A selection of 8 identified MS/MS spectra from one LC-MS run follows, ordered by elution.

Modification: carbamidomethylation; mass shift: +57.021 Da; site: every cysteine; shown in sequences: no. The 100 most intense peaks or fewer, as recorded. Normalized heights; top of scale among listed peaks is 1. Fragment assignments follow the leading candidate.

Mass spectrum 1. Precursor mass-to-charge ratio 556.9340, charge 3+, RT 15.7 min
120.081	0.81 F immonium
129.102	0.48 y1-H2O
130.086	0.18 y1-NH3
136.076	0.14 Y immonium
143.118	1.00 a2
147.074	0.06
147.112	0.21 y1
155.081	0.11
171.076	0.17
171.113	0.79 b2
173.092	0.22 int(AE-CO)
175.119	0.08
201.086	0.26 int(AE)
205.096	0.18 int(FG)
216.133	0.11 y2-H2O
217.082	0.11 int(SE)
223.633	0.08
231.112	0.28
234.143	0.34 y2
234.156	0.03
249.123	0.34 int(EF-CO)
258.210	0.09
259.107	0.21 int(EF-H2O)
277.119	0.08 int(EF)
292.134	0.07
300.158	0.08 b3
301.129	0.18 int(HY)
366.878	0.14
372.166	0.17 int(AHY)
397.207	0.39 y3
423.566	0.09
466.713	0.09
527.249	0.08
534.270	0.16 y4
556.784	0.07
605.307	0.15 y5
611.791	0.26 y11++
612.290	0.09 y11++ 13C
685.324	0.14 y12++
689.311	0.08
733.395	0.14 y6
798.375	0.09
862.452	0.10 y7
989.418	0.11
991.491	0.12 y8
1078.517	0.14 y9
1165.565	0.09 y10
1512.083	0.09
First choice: VAEFGSSEEKAHYSK - 99%
Bond coverage: 13 of 14
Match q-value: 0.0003

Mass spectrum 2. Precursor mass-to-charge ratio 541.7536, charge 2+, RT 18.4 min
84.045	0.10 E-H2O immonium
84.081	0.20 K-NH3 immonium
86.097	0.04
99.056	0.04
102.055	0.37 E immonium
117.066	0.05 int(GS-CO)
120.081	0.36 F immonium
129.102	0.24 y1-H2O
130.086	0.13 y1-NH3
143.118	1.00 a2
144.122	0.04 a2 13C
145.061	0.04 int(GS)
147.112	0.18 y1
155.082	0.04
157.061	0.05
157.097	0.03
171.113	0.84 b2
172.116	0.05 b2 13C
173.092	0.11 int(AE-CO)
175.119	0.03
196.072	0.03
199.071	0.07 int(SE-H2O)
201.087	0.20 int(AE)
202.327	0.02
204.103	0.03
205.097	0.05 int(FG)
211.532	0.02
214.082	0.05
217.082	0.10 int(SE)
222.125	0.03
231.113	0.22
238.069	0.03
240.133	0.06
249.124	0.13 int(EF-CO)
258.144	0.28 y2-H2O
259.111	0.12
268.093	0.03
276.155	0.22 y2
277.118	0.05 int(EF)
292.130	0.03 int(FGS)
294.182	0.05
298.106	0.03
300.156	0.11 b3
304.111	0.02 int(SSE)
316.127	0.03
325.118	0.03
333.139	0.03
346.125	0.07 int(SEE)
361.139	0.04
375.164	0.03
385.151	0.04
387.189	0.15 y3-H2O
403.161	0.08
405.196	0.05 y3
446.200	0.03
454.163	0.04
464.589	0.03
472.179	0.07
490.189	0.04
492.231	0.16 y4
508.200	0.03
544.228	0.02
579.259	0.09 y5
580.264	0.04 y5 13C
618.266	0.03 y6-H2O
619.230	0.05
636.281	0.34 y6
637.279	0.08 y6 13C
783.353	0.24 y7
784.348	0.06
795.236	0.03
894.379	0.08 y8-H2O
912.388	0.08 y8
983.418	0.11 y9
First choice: VAEFGSSEEK - 99%
Bond coverage: 9 of 9
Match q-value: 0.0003

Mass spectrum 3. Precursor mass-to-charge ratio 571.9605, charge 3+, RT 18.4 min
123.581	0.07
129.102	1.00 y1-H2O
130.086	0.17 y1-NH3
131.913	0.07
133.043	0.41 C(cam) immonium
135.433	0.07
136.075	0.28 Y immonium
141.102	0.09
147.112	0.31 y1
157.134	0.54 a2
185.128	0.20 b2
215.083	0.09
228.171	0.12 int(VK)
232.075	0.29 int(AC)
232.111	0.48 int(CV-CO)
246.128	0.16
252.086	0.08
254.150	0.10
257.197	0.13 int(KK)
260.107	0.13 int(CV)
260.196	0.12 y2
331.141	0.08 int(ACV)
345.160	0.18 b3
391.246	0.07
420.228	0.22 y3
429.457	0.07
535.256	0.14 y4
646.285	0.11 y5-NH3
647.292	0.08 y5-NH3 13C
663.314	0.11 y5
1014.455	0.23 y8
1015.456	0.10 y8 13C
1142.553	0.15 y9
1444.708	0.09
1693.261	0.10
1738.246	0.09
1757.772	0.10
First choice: LACVKKTSYQDCIK - 99%
Bond coverage: 9 of 13
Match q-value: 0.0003

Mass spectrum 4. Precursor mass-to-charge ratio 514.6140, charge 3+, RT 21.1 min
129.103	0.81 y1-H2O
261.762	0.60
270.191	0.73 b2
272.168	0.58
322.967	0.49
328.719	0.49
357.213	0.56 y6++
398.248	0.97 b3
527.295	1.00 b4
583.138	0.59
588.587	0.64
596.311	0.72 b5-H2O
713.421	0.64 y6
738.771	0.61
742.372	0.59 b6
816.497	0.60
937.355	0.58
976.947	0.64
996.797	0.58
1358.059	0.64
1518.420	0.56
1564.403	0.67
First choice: RLQESQSPELVQK - 90%
Bond coverage: 5 of 12
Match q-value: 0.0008

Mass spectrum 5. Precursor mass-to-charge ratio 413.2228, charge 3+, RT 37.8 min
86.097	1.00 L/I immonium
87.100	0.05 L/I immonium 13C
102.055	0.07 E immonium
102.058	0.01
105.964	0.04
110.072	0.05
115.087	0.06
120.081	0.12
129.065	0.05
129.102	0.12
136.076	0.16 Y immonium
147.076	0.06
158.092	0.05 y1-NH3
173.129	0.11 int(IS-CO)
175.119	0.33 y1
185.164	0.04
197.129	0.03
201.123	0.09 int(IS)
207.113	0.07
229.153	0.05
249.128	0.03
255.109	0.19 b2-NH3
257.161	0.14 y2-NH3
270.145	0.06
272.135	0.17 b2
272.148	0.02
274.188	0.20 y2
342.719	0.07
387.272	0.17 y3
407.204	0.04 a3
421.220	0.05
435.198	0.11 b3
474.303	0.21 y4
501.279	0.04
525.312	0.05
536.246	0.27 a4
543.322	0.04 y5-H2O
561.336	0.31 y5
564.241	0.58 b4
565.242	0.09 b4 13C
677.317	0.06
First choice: DRYEISSLVR - 99%
Bond coverage: 8 of 9
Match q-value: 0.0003

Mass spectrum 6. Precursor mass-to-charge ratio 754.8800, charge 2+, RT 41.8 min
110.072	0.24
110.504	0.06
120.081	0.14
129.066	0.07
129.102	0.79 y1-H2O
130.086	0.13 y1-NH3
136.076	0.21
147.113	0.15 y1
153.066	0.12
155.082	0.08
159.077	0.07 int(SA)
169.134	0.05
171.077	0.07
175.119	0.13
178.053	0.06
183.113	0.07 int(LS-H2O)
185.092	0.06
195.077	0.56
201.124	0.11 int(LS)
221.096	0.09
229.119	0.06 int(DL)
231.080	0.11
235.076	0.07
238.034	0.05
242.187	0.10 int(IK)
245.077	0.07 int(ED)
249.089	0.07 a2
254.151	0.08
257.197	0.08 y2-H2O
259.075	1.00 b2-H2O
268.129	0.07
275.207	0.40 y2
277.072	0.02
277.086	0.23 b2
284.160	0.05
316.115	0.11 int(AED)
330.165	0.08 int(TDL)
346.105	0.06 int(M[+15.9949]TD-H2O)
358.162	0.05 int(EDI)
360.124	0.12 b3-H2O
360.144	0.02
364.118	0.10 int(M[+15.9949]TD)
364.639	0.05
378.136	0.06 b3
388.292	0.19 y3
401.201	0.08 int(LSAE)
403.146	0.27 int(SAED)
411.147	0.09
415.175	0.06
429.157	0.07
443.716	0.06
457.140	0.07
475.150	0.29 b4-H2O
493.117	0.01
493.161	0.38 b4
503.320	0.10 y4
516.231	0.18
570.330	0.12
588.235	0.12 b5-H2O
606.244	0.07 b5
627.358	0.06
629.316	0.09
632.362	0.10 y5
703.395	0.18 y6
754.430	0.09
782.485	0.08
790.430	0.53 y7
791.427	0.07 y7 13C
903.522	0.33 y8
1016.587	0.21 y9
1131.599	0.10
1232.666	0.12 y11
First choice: [+42.0106]-SM[+15.9949]TDLLSAEDIKK - 99%
Bond coverage: 11 of 12
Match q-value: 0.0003

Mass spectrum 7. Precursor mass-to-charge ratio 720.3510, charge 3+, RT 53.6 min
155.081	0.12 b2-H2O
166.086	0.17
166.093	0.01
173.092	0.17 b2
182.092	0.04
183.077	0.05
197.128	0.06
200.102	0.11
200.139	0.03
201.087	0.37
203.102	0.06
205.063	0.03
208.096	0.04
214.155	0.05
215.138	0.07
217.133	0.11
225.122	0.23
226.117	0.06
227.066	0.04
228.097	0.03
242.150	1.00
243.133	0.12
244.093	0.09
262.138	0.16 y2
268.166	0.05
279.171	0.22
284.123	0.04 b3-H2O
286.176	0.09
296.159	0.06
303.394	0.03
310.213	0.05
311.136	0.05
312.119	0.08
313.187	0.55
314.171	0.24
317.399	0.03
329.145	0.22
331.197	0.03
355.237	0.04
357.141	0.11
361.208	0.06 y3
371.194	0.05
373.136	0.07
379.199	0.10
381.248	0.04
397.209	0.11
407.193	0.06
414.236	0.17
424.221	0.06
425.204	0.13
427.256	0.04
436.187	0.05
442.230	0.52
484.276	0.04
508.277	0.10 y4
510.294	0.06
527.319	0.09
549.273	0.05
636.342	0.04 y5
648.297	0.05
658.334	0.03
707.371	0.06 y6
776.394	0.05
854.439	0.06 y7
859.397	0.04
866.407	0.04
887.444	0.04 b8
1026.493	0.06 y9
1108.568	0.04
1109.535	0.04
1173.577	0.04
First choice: ATEDQLKTVM[+15.9949]GDFAQFVDK - 90%
Bond coverage: 9 of 18
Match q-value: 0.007

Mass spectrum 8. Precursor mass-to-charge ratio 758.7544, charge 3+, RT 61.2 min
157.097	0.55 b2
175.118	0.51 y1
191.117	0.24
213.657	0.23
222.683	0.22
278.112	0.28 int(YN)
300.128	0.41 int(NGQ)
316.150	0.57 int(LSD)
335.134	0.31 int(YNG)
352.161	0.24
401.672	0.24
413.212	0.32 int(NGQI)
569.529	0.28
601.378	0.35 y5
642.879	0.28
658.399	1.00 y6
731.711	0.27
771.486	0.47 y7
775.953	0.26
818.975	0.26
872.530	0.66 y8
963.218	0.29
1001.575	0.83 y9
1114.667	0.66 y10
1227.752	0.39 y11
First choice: VGLSDLYNGQILETIGGKQLR - 90%
Bond coverage: 9 of 20
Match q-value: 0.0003

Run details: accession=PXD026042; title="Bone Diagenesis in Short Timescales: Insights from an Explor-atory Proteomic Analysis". The sample was sourced from Rattus rattus. Experimental condition: material: limb bone; extract: acid-insoluble guanidine hydrochloride extract. The protease here was trypsin. Spectra from Q Exactive HF.